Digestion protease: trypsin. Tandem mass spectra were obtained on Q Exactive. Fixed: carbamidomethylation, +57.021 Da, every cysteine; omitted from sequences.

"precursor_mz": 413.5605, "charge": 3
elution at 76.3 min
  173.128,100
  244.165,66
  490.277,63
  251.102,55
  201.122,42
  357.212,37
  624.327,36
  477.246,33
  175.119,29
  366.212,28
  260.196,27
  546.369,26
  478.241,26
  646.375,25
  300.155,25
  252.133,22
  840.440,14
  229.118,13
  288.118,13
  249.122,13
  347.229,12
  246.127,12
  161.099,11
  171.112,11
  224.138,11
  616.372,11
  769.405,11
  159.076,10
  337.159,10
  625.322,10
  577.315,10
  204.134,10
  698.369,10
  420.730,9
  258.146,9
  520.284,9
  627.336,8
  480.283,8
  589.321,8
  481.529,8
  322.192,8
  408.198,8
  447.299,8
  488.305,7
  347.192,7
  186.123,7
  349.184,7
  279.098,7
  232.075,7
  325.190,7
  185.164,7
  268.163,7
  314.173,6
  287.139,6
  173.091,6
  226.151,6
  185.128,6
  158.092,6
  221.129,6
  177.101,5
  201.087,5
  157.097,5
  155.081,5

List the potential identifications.
VADLAAAHPAFR
Confidence: confident

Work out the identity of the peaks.
y1 (175.12); y2 (322.19); y4 (490.28); y5 (627.34); y5(2+) (314.17); y6 (698.37); y7 (769.41); y8 (840.44); y8(2+) (420.73); b2 (171.11); y1-17 (158.09); a3 (258.15)
Likely co-fragmented peptide: AQHALMELAEK, 3+, precursor 414.22. Ions: b3 (337.16); y3 (347.19); b4 (408.20); y5 (589.32)